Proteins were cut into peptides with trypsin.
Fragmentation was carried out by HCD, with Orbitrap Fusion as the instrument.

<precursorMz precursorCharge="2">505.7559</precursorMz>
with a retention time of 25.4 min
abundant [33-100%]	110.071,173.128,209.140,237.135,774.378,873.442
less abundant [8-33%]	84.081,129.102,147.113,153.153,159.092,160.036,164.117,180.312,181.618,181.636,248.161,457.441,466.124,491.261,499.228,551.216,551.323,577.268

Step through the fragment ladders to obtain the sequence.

Neutral precursor mass: 1009.497 Da, from m/z 505.7559 at charge 2+.

The y series goes from the C-terminus, and its starting value is water plus a proton (19.018):
y1 147.113: +128.095 = K
y2 248.161: +101.048 = T
y4 491.261: +243.100 = possibly D + Q, or E + N, or G + W (order not shown)
y ion 774.378: +283.117 = possibly P + W (order not shown)
y ion 873.442: +99.064 = V
Taking the last y ion from MH+ leaves 137.06 = H

Stepping through the b ions from the N-terminus, beginning from a proton (1.007):
b2 237.135: +236.128 = possibly H + V (order not shown)
b ion 577.268: +340.133 = a stretch of undetermined residues
From the last b ion to the whole peptide (MH+ - H2O): 415.23 = a stretch of undetermined residues

Between the cleavages of b 577.268 and y 491.261, by the precursor mass: 57.02 = G
Between the cleavages of b 577.268 and y 248.161, by the precursor mass: 186.08 = W

Reading, N- to C-terminus: HV{283.117}GWTK (unresolved stretches are given as masses).

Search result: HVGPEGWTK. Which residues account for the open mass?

283.117: GPE, 283.117 by calculation
Calculated mass 1009.498 Da; observed 1009.497 Da.

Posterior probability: 0.99
Fragment assignments:
| m/z | ion |
|---|---|
| 774.378 | y7 |
| 209.140 | a2 |
| 110.071 | imm(H) |
| 237.135 | b2 |
| 873.442 | y8 |
| 147.113 | y1 |
| 129.102 | y1-18 |
| 248.161 | y2 |
| 84.081 | imm(K-17) |
| 159.092 | imm(W) |
| 491.261 | y4 |
| 577.268 | b6 |